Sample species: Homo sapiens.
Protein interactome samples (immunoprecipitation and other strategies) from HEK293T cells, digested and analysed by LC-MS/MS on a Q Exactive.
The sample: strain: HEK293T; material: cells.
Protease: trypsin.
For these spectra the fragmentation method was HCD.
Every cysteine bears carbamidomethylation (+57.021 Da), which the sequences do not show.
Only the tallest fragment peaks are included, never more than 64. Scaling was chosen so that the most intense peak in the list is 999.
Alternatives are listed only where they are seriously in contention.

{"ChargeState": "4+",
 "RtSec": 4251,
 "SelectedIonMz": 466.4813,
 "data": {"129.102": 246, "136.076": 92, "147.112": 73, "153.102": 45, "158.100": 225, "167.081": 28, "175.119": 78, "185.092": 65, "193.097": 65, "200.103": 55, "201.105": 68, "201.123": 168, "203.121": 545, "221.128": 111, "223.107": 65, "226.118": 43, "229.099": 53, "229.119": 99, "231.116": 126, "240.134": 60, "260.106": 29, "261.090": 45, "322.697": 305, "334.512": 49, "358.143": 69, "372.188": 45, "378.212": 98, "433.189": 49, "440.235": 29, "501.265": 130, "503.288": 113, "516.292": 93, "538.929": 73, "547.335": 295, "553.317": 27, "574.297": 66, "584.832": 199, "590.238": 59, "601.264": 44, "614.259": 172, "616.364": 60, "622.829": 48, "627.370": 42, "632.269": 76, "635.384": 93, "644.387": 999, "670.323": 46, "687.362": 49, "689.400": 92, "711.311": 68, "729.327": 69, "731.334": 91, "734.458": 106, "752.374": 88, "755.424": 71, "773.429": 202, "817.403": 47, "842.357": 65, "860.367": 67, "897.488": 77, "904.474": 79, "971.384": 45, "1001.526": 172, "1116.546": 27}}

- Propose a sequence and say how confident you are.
  MVEMQKDPMEPPRFK
Match confidence: high

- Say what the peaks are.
  644.39 y5, 203.12 a2, 322.70 y5++, 547.34 y4, 129.10 y1-H2O, 773.43 y6, 1001.53 y8, 201.12 internal VE-CO, 501.27 y8++, 231.12 b2, 229.12 internal VE, 378.21 y6-H2O++, 752.37 y12++, 904.47 y7, 147.11 y1, 755.42 y6-H2O, 358.14 internal PME, 201.11 internal PM-CO, 229.10 internal PM, 334.51 y8+++, 622.83 y10++, 261.09 internal EM, 372.19 internal QKD, 260.11 internal MQ, 1116.55 y9

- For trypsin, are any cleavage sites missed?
  Missed cleavages: 2; C-terminal to K6 and R13.

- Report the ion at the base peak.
  m/z 644.387: y5, the last 5 residues (PPRFK), charge 1+.